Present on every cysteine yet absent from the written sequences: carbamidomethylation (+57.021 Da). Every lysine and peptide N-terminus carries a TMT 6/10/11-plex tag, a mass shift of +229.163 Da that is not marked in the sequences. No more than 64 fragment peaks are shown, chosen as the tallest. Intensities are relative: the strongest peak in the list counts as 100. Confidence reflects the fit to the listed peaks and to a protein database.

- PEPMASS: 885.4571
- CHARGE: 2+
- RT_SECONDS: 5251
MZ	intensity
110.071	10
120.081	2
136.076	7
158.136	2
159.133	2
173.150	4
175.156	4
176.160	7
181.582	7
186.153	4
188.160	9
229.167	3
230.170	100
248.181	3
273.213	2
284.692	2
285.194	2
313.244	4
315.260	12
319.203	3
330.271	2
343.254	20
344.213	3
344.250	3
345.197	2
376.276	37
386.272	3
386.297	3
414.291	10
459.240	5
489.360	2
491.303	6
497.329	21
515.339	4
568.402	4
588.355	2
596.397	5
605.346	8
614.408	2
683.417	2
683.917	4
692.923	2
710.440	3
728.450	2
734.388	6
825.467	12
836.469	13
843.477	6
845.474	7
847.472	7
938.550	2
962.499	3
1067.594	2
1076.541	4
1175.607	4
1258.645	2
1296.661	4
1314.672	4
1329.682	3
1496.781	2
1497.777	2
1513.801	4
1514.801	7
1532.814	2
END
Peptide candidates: {"LAT[+79.9663]VNDIENDK": "99%"}
PTMs: phosphorylation on T3; Precursor error: -1.0 ppm; Explained intensity: 66%; Bond coverage: 10 of 10; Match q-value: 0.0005; Order not fixed by the main ion series: none
Peak assignments:
- 376.28: y1+
- 491.30: y2+
- 605.35: y3+
- 734.39: y4+
- 847.47: y5+
- 962.50: y6+
- 1076.54: y7+
- 1175.61: y8+
- 343.25: b1+
- 414.29: b2+
- 1258.65: y9-H3PO4+
- 1329.68: y10-H3PO4+
- 497.33: b3-H3PO4+
- 596.40: b4-H3PO4+
- 710.44: b5-H3PO4+
- 825.47: b6-H3PO4+
- 938.55: b7-H3PO4+
- 1067.59: b8-H3PO4+
- 1296.66: b10-H3PO4+
- 315.26: a1+
- 386.30: a2+
- 836.47: prec-H3PO4++
- 230.17: whole tag

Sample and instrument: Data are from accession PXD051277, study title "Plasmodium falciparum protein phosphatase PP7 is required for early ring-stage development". Sample species: Plasmodium falciparum 3D7. Digestion protease: trypsin. Instrument: Orbitrap Eclipse (fragmentation by HCD).